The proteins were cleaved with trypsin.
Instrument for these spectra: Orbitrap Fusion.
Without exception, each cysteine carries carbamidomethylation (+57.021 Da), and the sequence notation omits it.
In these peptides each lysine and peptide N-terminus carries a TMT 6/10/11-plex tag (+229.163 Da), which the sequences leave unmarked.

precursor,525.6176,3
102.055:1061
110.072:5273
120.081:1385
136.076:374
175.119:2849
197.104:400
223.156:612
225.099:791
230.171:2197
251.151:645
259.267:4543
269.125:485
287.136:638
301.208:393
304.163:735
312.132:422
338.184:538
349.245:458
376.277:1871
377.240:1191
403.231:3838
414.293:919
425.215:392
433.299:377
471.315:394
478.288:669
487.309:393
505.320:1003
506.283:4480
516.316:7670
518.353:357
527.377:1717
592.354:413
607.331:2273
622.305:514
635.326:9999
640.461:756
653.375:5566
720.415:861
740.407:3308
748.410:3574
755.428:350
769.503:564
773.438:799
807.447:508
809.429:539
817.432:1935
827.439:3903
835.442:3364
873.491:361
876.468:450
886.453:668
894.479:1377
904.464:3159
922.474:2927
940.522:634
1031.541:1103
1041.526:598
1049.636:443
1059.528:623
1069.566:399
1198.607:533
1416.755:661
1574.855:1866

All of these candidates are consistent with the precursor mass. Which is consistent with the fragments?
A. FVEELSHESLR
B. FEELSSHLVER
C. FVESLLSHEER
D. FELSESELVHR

Answer: B
The b and y ion matches total 3 for A, 17 for B, 4 for C and 9 for D.

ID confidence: 99%
Labelled peaks: 175.119: y1+, 304.163: y2+, 403.231: y3+, 516.316: y4+, 653.375: y5+, 740.407: y6+, 827.439: y7+, 940.522: y8+, 1069.566: y9+, 1198.607: y10+, 377.240: b1+, 506.283: b2+, 635.326: b3+, 748.410: b4+, 835.442: b5+, 922.474: b6+, 1059.528: b7+, 287.136: y2-NH3+, 809.429: y7-H2O+, 817.432: b5-H2O+, 904.464: b6-H2O+, 1041.526: b7-H2O+, 349.245: a1+, 478.288: a2+, 607.331: a3+, 720.415: a4+, 807.447: a5+, 894.479: a6+, 1031.541: a7+, 197.104: int SH-CO, 223.156: int HL-CO, 225.099: int SH, 251.151: int HL, 312.132: int SSH, 338.184: int SHL, 425.215: int LSSH, 102.055: E immonium, 110.072: H immonium, 120.081: F immonium, 230.171: whole tag